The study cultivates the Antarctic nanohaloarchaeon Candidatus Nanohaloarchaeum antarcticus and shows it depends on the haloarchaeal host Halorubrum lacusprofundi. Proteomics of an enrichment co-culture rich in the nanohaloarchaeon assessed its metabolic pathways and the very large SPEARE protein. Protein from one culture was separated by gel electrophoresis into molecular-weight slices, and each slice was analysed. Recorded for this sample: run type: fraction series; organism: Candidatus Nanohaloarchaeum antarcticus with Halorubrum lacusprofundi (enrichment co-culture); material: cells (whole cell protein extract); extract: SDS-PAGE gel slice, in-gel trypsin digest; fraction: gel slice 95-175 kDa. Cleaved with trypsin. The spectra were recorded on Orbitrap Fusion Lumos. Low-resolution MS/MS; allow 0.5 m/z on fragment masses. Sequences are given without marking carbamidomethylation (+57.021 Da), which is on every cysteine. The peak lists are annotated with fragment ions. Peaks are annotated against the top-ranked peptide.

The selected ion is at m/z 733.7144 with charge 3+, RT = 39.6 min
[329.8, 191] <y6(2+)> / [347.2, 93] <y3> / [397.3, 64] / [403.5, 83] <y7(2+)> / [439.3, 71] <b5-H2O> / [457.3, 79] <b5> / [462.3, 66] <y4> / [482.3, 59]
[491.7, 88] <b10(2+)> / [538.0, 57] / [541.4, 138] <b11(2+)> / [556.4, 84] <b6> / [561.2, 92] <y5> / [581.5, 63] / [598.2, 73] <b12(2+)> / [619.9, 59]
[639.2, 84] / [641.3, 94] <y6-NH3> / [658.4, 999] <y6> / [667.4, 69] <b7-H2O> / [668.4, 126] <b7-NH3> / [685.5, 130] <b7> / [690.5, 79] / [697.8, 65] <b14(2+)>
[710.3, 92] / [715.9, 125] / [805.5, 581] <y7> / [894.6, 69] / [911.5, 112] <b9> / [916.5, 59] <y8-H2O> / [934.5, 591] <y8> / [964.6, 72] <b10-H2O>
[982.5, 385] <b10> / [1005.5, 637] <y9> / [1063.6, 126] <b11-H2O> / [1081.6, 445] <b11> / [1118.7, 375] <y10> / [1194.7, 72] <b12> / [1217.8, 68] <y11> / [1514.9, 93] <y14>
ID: SVGNVVEPEAVLAEFPVDATR, 0.99
Modified residues: none | Chemical formula: C97H155N25O33 | Precursor error: -0.2 ppm | Share of listed intensity explained: 89% | Backbone bonds with an ion: 13 of 20